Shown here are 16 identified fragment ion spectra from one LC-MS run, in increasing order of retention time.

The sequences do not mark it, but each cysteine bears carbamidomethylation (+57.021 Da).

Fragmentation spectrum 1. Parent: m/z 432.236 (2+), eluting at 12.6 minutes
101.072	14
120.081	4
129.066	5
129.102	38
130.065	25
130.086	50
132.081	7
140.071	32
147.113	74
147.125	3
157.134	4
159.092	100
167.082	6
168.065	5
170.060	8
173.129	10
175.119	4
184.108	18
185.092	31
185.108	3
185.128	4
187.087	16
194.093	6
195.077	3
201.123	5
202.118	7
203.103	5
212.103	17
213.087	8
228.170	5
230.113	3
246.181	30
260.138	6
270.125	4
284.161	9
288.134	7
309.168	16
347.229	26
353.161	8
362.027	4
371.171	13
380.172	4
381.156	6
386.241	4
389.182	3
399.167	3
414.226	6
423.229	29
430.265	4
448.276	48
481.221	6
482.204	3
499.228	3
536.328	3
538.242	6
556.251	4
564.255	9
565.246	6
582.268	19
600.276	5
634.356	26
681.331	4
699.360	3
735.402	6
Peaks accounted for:
* 147.113 = y1 +K
* 246.181 = y2 +V
* 347.229 = y3 +T
* 448.276 = y4 +T
* 634.356 = y5 +W
* 735.402 = y6 +T
* 230.113 = b2 +QT
* 129.102 = y1-H2O
* 130.086 = y1-NH3
* 228.170 = y2-H2O
* 430.265 = y4-H2O
* 309.168 = y5-NH3++
* 212.103 = b2-H2O
* 213.087 = b2-NH3
* 399.167 = b3-NH3
* 499.228 = b4-H2O
* 600.276 = b5-H2O
* 101.072 = a1
* 202.118 = a2
* 423.229 = precursor-H2O++
* 173.129 = internal TV-CO
* 185.092 = internal TT-H2O
* 201.123 = internal TV
* 203.103 = internal TT
* 260.138 = internal TW-CO
* 270.125 = internal TW-H2O
* 288.134 = internal TW
* 371.171 = internal TWT-H2O
* 389.182 = internal TWT
* 159.092 = W immonium
Peptide candidates:
1) QTWTTVK | confident, 99%
PTMs: none
Order not fixed by the main ion series: none

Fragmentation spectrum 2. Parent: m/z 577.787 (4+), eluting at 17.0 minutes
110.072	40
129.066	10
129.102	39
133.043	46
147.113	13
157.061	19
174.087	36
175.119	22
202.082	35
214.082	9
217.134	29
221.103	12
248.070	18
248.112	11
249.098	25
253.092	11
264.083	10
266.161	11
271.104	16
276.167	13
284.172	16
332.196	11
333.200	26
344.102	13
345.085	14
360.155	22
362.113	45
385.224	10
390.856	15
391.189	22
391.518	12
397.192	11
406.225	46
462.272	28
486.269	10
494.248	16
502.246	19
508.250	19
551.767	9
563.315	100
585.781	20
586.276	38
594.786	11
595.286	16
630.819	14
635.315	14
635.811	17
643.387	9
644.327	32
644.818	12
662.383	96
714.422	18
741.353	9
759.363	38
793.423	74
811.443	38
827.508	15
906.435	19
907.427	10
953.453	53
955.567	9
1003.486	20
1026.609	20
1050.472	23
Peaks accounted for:
* 147.113 = y1 +K
* 284.172 = y2 +H
* 385.224 = y3 +T
* 486.269 = y4 +T
* 644.327 = y6 +GT
* 759.363 = y7 +D
* 906.435 = y8 +F
* 1003.486 = y9 +P
* 502.246 = y9++
* 595.286 = y11++ +SV
* 397.192 = y11+++
* 129.102 = y1-H2O
* 266.161 = y2-H2O
* 741.353 = y7-H2O
* 248.112 = b2-H2O
* 249.098 = b2-NH3
* 391.189 = b8-NH3++
* 508.250 = b10-NH3++
* 551.767 = b11-NH3++
* 594.786 = b12-H2O++
* 644.818 = b13-NH3++
* 953.453 = b19-H2O++
* 360.155 = internal PFD
* 110.072 = H immonium
Peptide candidates:
1) QHAGPVHAPHSSVPFDGTTTHK | fairly confident, 90%
PTMs: none
Taxon: Chlamydomonas reinhardtii
Order not fixed by the main ion series: Q1-S11, S12-V13, G17-T18
Further peaks fit a co-eluting peptide: NSCMVTSVTR (2+, m/z 577.77): y1 175.119, b2 202.082, y2 276.167, b3 362.113, y5 563.315, y6 662.383, y7 793.423

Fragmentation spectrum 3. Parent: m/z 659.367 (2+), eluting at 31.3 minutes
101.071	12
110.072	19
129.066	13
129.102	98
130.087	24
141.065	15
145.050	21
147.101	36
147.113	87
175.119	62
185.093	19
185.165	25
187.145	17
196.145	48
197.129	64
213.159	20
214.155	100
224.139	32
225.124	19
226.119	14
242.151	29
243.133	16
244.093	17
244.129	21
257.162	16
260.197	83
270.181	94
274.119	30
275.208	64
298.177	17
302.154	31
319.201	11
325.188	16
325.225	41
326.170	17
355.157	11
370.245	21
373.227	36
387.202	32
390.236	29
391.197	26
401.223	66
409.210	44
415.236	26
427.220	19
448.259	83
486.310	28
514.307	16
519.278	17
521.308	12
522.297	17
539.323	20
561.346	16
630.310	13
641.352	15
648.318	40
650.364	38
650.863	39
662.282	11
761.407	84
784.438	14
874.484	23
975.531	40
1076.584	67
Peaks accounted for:
* 147.113 = y1 +K
* 275.208 = y2 +K
* 390.236 = y3 +D
* 519.278 = y4 +E
* 648.318 = y5 +E
* 761.407 = y6 +I
* 874.484 = y7 +I
* 975.531 = y8 +T
* 1076.584 = y9 +T
* 242.151 = b2 +QL
* 129.102 = y1-H2O
* 130.087 = y1-NH3
* 630.310 = y5-H2O
* 224.139 = b2-H2O
* 225.124 = b2-NH3
* 325.188 = b3-H2O
* 326.170 = b3-NH3
* 427.220 = b4-NH3
* 539.323 = b5-H2O
* 101.071 = a1
* 214.155 = a2
* 650.364 = precursor-H2O++
* 650.863 = precursor-NH3++
Peptide candidates:
1) QLTTIIEEDKK | confident, 99%
PTMs: none
Taxon: Chlamydomonas reinhardtii
Order not fixed by the main ion series: Q1-L2

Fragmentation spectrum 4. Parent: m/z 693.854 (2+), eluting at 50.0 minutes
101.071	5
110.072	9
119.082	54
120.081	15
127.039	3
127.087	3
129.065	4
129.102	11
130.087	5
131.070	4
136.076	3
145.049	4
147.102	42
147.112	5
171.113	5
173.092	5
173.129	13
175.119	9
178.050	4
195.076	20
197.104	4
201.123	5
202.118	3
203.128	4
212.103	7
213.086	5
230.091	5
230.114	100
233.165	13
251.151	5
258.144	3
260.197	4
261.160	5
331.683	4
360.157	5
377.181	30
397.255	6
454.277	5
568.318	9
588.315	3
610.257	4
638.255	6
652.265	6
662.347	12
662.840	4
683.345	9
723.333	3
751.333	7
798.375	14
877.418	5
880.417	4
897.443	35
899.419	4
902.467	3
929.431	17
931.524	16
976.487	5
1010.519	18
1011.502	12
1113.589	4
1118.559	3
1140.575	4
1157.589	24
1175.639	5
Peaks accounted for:
* 147.112 = y1 +K
* 260.197 = y2 +L
* 397.255 = y3 +H
* 454.277 = y4 +G
* 568.318 = y5 +N
* 683.345 = y6 +D
* 798.375 = y7 +D
* 897.443 = y8 +V
* 1010.519 = y9 +I
* 1157.589 = y10 +F
* 230.114 = b2 +TQ
* 377.181 = b3 +F
* 129.102 = y1-H2O
* 130.087 = y1-NH3
* 880.417 = y8-NH3
* 1140.575 = y10-NH3
* 212.103 = b2-H2O
* 213.086 = b2-NH3
* 360.157 = b3-NH3
* 202.118 = a2
* 233.165 = internal FI-CO
* 251.151 = internal HL
* 261.160 = internal FI
* 101.071 = Q immonium
* 110.072 = H immonium
* 120.081 = F immonium
Peptide candidates:
1) TQFIVDDNGHLK | confident, 99%
PTMs: none
Taxon: Chlamydomonas reinhardtii
Order not fixed by the main ion series: T1-Q2

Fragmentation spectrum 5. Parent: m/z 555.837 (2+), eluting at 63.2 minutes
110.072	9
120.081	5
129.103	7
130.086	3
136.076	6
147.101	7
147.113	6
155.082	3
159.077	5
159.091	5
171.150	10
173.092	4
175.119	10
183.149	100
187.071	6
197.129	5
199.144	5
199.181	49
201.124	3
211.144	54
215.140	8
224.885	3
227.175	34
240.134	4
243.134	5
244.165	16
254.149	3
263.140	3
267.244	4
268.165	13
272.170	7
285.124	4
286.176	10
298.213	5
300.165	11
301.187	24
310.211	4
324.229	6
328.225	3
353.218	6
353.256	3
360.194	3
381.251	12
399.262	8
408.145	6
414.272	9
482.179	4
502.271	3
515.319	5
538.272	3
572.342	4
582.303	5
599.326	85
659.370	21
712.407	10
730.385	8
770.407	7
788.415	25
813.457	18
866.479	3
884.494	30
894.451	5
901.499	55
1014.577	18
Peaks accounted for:
* 175.119 = y1 +R
* 360.194 = y3 +QG
* 502.271 = y5 +AA
* 599.326 = y6 +P
* 300.165 = y6++
* 712.407 = y7 +L
* 813.457 = y8 +T
* 884.494 = y9 +A
* 227.175 = b2 +LL
* 298.213 = b3 +A
* 399.262 = b4 +T
* 582.303 = y6-NH3
* 866.479 = y9-H2O
* 381.251 = b4-H2O
* 199.181 = a2
* 240.134 = internal PAA
* 268.165 = internal LAT-H2O
* 286.176 = internal LAT
* 353.218 = internal LPAA
Peptide candidates:
1) LLATLPAAQGR | confident, 99%
PTMs: none
Taxon: Chlamydomonas reinhardtii
Order not fixed by the main ion series: Q9-G10

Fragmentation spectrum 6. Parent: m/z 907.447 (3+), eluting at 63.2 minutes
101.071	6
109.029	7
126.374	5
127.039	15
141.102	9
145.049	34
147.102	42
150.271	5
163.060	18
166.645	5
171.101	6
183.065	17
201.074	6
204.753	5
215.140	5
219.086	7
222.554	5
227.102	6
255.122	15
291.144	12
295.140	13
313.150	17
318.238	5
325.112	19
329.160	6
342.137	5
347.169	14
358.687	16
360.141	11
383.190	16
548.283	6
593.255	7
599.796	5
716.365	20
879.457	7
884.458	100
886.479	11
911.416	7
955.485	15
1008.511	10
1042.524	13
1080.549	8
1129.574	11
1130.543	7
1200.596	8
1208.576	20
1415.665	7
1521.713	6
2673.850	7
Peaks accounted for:
* 548.283 = y6
* 716.365 = y8 +PA
* 358.687 = y8++
* 884.458 = y10 +PA
* 955.485 = y11 +A
* 1042.524 = y12 +S
* 1129.574 = y13 +S
* 1200.596 = y14 +A
* 1415.665 = y16 +SQ
* 879.457 = b8
* 1008.511 = b9 +E
* 1208.576 = b11 +AE
* 1130.543 = b23++
* 295.140 = internal PSQ-H2O
* 313.150 = internal PSQ
* 101.071 = Q immonium
Peptide candidates:
1) AQHNTLTLEAEPSQASSAPAPASGAASR | fairly confident, 90%
PTMs: none
Taxon: Chlamydomonas reinhardtii
Order not fixed by the main ion series: A1-L8, A10-E11, S13-Q14, P19-A20, P21-A22, G24-R28

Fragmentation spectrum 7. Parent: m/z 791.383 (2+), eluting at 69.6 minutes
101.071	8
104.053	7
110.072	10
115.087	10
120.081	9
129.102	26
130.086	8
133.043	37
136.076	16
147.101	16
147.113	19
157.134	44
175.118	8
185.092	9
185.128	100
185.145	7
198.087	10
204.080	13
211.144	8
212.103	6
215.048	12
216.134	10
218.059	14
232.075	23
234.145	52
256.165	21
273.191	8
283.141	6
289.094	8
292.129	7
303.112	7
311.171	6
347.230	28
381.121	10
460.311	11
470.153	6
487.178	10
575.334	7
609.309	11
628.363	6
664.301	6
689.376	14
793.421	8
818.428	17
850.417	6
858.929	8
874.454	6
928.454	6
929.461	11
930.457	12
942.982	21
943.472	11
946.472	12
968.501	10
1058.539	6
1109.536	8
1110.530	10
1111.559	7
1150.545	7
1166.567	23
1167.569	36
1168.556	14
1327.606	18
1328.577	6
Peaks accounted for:
* 147.113 = y1 +K
* 234.145 = y2 +S
* 347.230 = y3 +L
* 460.311 = y4 +I
* 575.334 = y5 +D
* 689.376 = y6 +N
* 818.428 = y7 +E
* 946.472 = y8 +Q
* 1109.536 = y9 +Y
* 1166.567 = y10 +G
* 185.128 = b2 +LA
* 256.165 = b3 +A
* 129.102 = y1-H2O
* 130.086 = y1-NH3
* 216.134 = y2-H2O
* 929.461 = y8-NH3
* 157.134 = a2
* 204.080 = internal AC-CO
* 218.059 = internal CG
* 232.075 = internal AC
* 289.094 = internal ACG
* 292.129 = internal YQ
* 303.112 = internal AAC
* 381.121 = internal CGY
* 487.178 = internal QEND
* 101.071 = Q immonium
* 133.043 = C(cam) immonium
* 136.076 = Y immonium
* 930.457 = y8-NH3 M+1
Peptide candidates:
1) LAACGYQENDILSK | confident, 99%
PTMs: only the fixed ones
Taxon: Chlamydomonas reinhardtii
Order not fixed by the main ion series: L1-A2

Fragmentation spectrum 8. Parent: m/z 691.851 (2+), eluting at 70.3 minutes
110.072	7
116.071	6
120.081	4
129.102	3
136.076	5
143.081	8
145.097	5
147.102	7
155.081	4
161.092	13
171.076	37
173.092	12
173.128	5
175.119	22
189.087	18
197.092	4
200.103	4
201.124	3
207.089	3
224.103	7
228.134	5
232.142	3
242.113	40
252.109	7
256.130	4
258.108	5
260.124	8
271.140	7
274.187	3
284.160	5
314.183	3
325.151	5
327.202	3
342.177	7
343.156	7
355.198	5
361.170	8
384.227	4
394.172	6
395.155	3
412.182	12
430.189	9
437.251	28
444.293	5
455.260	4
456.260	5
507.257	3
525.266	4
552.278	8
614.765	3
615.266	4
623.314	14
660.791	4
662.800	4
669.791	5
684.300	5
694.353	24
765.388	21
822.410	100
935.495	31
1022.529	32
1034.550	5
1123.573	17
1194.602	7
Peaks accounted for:
* 175.119 = y1 +R
* 274.187 = y2 +V
* 437.251 = y3 +Y
* 552.278 = y4 +D
* 623.314 = y5 +A
* 694.353 = y6 +A
* 765.388 = y7 +A
* 822.410 = y8 +G
* 935.495 = y9 +L
* 1022.529 = y10 +S
* 1123.573 = y11 +T
* 1194.602 = y12 +A
* 189.087 = b2 +ST
* 260.124 = b3 +A
* 361.170 = b4 +T
* 171.076 = b2-H2O
* 242.113 = b3-H2O
* 430.189 = b5-H2O
* 161.092 = a2
* 143.081 = internal AA
* 145.097 = internal TA-CO
* 155.081 = internal TA-H2O
* 173.092 = internal TA
* 173.128 = internal SL-CO
* 200.103 = internal GAA
* 201.124 = internal SL
* 258.108 = internal AAD
* 271.140 = internal GAAA
* 136.076 = Y immonium
Peptide candidates:
1) STATSLGAAADYVR | confident, 99%
PTMs: none
Taxon: Chlamydomonas reinhardtii
Order not fixed by the main ion series: S1-T2

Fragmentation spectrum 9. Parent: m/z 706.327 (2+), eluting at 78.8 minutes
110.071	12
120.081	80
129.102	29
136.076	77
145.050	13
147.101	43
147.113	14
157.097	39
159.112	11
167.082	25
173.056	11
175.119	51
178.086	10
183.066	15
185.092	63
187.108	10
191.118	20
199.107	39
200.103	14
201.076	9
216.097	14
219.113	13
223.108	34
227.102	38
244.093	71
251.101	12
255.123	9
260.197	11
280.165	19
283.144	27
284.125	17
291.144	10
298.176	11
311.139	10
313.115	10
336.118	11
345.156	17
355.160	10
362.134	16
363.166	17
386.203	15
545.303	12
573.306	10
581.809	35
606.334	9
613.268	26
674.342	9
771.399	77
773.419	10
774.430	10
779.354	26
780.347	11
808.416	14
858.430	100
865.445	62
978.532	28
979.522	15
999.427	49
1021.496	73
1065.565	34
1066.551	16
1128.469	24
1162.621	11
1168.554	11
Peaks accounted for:
* 175.119 = y1 +R
* 545.303 = y4 +QLE
* 674.342 = y5 +E
* 771.399 = y6 +P
* 386.203 = y6++
* 858.430 = y7 +S
* 1021.496 = y8 +Y
* 1168.554 = y9 +F
* 173.056 = b2 +GD
* 244.093 = b3 +A
* 216.097 = a3
* 355.160 = internal PEQ
* 120.081 = F immonium
* 136.076 = Y immonium
Peptide candidates:
1) GDAFYSPEQLER | confident, 99%
PTMs: none
Taxon: Chlamydomonas reinhardtii
Order not fixed by the main ion series: G1-D2, Q9-E11

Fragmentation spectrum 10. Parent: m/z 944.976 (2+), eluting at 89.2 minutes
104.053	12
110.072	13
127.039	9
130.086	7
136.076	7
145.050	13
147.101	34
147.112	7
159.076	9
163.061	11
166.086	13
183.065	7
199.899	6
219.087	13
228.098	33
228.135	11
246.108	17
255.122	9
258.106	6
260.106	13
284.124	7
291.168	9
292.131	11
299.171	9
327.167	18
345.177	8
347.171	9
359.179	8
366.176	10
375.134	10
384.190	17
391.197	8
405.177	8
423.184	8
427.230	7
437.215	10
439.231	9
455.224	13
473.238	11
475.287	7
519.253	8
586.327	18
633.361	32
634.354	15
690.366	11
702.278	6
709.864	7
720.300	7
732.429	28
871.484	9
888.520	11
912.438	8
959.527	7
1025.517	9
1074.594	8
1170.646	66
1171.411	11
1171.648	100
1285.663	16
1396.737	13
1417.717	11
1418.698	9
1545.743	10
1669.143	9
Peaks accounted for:
* 147.112 = y1 +K
* 475.287 = y5
* 633.361 = y7 +GT
* 732.429 = y8 +V
* 888.520 = y10 +GV
* 1170.646 = y14
* 1285.663 = y15 +D
* 159.076 = b2 +TG
* 246.108 = b3 +S
* 345.177 = b4 +V
* 473.238 = b6 +GA
* 130.086 = y1-NH3
* 871.484 = y10-NH3
* 228.098 = b3-H2O
* 327.167 = b4-H2O
* 384.190 = b5-H2O
* 455.224 = b6-H2O
* 228.135 = internal VGA
* 260.106 = internal GAM
* 375.134 = internal GAMD
* 439.231 = internal PGGAGV
* 104.053 = M immonium
Peptide candidates:
1) TGSVGAMDPGGAGVVGTTGGLK | confident, 99%
PTMs: none
Taxon: Chlamydomonas reinhardtii
Order not fixed by the main ion series: T1-G2, G5-A6, P9-A12, G13-V14, G16-T17, T18-L21

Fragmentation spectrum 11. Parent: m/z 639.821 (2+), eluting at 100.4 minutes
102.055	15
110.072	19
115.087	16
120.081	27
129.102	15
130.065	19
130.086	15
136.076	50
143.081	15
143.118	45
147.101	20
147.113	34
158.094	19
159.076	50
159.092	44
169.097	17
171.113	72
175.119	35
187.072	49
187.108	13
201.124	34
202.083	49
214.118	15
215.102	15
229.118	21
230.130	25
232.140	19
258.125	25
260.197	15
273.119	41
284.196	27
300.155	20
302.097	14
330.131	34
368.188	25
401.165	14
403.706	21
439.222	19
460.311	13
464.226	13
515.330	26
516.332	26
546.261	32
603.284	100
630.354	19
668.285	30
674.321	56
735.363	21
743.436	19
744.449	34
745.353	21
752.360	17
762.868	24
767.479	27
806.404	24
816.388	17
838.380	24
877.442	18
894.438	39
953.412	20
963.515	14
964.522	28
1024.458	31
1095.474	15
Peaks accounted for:
* 175.119 = y1 +R
* 515.330 = y5
* 630.354 = y6 +D
* 743.436 = y7 +L
* 963.515 = y9 +GY
* 187.072 = b2 +DA
* 158.094 = y1-NH3
* 159.076 = a2
* 102.055 = E immonium
* 136.076 = Y immonium
Peptide candidates:
1) DAEGYLDGAVLR | confident, 99%
PTMs: none
Taxon: Chlamydomonas reinhardtii
Order not fixed by the main ion series: D1-A2, G4-Y5, G8-L11

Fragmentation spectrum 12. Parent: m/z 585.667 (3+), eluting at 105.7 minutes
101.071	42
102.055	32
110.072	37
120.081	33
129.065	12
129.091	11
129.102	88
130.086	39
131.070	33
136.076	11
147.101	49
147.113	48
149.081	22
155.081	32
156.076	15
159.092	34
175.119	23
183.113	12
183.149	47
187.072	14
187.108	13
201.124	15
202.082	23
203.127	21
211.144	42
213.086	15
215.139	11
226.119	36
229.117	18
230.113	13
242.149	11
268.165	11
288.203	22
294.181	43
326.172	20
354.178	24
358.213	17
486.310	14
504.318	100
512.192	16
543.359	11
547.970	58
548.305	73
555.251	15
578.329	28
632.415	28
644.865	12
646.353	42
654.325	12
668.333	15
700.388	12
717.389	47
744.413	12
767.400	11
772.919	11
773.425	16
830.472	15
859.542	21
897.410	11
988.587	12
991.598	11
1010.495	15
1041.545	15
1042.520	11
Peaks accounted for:
* 147.113 = y1 +K
* 294.181 = y2 +F
* 504.318 = y4 +PL
* 632.415 = y5 +K
* 859.542 = y7 +NL
* 988.587 = y8 +E
* 644.865 = y12++
* 744.413 = y14++ +AQ
* 772.919 = y15++ +G
* 547.970 = y16+++ +P
* 211.144 = b2 +LP
* 268.165 = b3 +G
* 668.333 = b8
* 767.400 = b9 +V
* 1010.495 = b11 +EN
* 129.102 = y1-H2O
* 130.086 = y1-NH3
* 486.310 = y4-H2O
* 700.388 = y13-NH3++
* 183.149 = a2
* 202.082 = internal SGG
* 226.119 = internal PGA
* 354.178 = internal PGAQ
* 358.213 = internal PLF
* 101.071 = Q immonium
* 102.055 = E immonium
* 120.081 = F immonium
* 548.305 = y16+++ M+1
* 773.425 = y15++ M+1
Peptide candidates:
1) LPGAQSGGVENLKPLFK | confident, 99%
PTMs: none
Taxon: Chlamydomonas reinhardtii
Order not fixed by the main ion series: A4-Q5, S6-G8, P14-L15

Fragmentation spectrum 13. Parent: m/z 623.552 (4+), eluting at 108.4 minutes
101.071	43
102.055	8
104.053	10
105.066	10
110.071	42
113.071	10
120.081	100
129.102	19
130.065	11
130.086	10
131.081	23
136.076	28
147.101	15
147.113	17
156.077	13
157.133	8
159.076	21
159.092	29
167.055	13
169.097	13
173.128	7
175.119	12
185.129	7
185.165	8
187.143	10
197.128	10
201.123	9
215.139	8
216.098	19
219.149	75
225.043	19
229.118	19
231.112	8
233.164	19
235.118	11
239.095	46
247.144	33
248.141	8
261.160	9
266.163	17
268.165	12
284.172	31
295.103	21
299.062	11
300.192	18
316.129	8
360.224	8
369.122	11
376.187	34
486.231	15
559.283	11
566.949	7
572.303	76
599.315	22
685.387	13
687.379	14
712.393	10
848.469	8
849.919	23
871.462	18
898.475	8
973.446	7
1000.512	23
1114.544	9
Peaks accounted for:
* 147.113 = y1 +K
* 284.172 = y2 +H
* 486.231 = y4 +SD
* 599.315 = y5 +L
* 712.393 = y6 +L
* 898.475 = y7 +W
* 1114.544 = y9 +SE
* 849.919 = y14++
* 566.949 = y14+++
* 159.076 = b2 +AS
* 129.102 = y1-H2O
* 130.086 = y1-NH3
* 266.163 = y2-H2O
* 131.081 = a2
* 376.187 = internal FLD
* 101.071 = Q immonium
* 102.055 = E immonium
* 104.053 = M immonium
* 110.071 = H immonium
* 120.081 = F immonium
* 159.092 = W immonium
Peptide candidates:
1) ASQFLDMPHNVHSEWLLSDHK | fairly confident, 90%
PTMs: none
Taxon: Chlamydomonas reinhardtii
Order not fixed by the main ion series: A1-S2, Q3-M7, P8-H12, S13-E14, S18-D19

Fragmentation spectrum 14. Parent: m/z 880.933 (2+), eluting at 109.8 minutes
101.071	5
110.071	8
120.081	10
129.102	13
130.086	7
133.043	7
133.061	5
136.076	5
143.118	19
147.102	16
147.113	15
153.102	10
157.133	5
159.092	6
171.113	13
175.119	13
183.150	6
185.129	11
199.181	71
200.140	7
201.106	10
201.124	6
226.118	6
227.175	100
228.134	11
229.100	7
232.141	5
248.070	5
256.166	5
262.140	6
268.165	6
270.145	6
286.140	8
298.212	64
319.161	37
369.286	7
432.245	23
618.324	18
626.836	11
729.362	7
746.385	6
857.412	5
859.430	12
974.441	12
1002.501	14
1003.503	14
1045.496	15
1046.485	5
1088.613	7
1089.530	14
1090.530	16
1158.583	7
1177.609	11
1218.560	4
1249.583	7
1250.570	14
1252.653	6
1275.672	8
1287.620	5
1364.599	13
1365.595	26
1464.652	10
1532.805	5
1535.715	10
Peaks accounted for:
* 147.113 = y1 +K
* 262.140 = y2 +D
* 319.161 = y3 +G
* 432.245 = y4 +L
* 618.324 = y5 +W
* 746.385 = y6 +Q
* 1002.501 = y9 +GAQ
* 1089.530 = y10 +S
* 1364.599 = y12 +DC
* 227.175 = b2 +LL
* 298.212 = b3 +A
* 129.102 = y1-H2O
* 130.086 = y1-NH3
* 729.362 = y6-NH3
* 857.412 = y7-NH3
* 199.181 = a2
* 143.118 = internal AV-CO
* 157.133 = internal LA-CO
* 171.113 = internal AV
* 185.129 = internal LA
* 248.070 = internal CS
* 286.140 = internal AVD
* 101.071 = Q immonium
* 133.043 = C(cam) immonium
* 159.092 = W immonium
* 1003.503 = y9 M+1
* 1090.530 = y10 M+1
Peptide candidates:
1) LLAVDCSGAQQWLGDK | confident, 99%
PTMs: only the fixed ones
Taxon: Chlamydomonas reinhardtii
Order not fixed by the main ion series: D5-C6, G8-Q10

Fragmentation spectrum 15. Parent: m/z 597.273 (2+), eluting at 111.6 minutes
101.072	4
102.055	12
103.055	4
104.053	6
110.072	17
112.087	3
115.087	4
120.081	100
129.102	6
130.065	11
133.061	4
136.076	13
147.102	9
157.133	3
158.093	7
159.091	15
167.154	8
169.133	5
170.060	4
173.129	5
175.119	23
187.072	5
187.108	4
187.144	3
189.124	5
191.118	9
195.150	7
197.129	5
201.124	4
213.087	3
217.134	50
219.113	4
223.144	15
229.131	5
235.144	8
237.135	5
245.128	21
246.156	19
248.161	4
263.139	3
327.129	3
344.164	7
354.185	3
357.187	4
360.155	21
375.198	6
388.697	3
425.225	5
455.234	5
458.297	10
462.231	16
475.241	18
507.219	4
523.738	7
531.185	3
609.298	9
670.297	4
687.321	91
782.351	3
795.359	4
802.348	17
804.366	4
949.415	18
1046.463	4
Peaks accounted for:
* 175.119 = y1 +R
* 475.241 = y3 +NW
* 687.321 = y5 +PD
* 344.164 = y5++
* 802.348 = y6 +D
* 949.415 = y7 +F
* 1046.463 = y8 +P
* 523.738 = y8++
* 245.128 = b2 +FP
* 507.219 = b4 +FD
* 158.093 = y1-NH3
* 670.297 = y5-NH3
* 217.134 = a2
* 213.087 = internal DP
* 327.129 = internal PDN
* 360.155 = internal PFD
* 112.087 = R-NH3 immonium
* 120.081 = F immonium
* 159.091 = W immonium
Peptide candidates:
1) FPFDPDNWR | confident, 99%
PTMs: none
Taxon: Chlamydomonas reinhardtii
Order not fixed by the main ion series: P5-D6, N7-W8

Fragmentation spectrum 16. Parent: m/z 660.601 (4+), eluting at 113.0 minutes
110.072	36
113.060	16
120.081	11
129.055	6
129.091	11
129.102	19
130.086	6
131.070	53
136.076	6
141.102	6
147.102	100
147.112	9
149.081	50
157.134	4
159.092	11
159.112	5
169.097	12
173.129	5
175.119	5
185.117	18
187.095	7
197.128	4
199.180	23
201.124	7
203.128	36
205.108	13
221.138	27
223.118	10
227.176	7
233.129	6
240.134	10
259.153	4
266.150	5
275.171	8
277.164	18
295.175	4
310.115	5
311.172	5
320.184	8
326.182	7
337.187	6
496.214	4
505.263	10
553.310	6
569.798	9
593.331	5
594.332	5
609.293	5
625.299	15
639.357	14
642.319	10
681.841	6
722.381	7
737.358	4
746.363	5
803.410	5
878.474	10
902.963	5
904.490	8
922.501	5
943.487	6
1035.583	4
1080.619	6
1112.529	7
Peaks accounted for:
* 147.112 = y1 +K
* 275.171 = y3 +GA
* 505.263 = y5 +TE
* 642.319 = y6 +H
* 1112.529 = y10
* 625.299 = y11++ +H
* 681.841 = y12++ +L
* 746.363 = y13++ +E
* 902.963 = y16++ +SLL
* 227.176 = b2 +LL
* 722.381 = b7
* 922.501 = b9 +IS
* 1035.583 = b10 +L
* 639.357 = b12++ +LE
* 129.102 = y1-H2O
* 130.086 = y1-NH3
* 201.124 = y2-NH3
* 737.358 = y13-H2O++
* 904.490 = b9-H2O
* 199.180 = a2
* 310.115 = internal DGH
* 110.072 = H immonium
Peptide candidates:
1) LLDGHSVISLLELHDNQIHTEGAK | confident, 99%
PTMs: none
Taxon: Chlamydomonas reinhardtii
Order not fixed by the main ion series: D3-V7, D15-I18, T20-E21, G22-A23

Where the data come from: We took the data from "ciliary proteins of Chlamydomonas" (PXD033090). Sample origin: Chlamydomonas reinhardtii. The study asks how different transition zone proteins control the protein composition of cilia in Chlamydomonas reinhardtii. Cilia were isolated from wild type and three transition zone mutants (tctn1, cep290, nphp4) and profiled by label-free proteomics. The sample: strain: 21gr (CC-1690, mt+); genotype: wild type; material: cilia. Proteolytic enzyme: trypsin. Instrument: Q Exactive HF; fragmentation: HCD.